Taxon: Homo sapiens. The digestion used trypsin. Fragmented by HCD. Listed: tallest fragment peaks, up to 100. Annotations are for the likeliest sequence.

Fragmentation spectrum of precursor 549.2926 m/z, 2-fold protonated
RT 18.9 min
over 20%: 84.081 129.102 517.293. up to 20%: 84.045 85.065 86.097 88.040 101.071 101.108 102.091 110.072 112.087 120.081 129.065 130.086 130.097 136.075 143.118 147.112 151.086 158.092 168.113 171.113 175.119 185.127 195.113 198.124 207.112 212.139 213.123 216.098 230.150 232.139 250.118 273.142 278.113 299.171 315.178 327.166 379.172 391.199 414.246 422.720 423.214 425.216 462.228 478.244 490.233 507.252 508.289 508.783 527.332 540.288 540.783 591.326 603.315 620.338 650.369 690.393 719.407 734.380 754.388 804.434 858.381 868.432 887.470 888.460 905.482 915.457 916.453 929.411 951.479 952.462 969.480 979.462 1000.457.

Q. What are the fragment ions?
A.
- 175.119: y1
- 232.139: y2
- 379.172: y3
- 478.244: y4
- 591.326: y5
- 754.388: y6
- 868.432: y7
- 969.480: y8
- 230.150: b2
- 507.252: b4
- 620.338: b5
- 719.407: b6
- 462.228: b8^2
- 158.092: y1-17
- 315.178: y3-64
- 414.246: y4-64
- 690.393: y6-64
- 804.434: y7-64
- 905.482: y8-64
- 951.479: y8-18
- 952.462: y8-17
- 212.139: b2-18
- 213.123: b2-17
- 327.166: b3-17
- 490.233: b4-17
- 603.315: b5-17
- 425.216: b7-17^2
- 101.108: a1
- 517.293: p-64^2
- 540.288: p-18^2
- 540.783: p-17^2
- 391.199: NYL internal
- 84.081: immonium K-17
- 86.097: immonium L/I
- 112.087: immonium R-17
- 136.075: immonium Y

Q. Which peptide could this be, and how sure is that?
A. KTNYLVM(ox)GR, firm, 99%

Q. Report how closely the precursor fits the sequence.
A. From the calculated m/z, 549.2922, an error of +0.7 ppm follows.

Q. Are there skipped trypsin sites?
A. The count is 1, after K1.

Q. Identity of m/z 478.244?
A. The ion at m/z 478.244 is y4, corresponding to the last 4 residues (VMGR), charge 1+.

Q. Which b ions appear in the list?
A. b2, b4, b5, b6 and b8.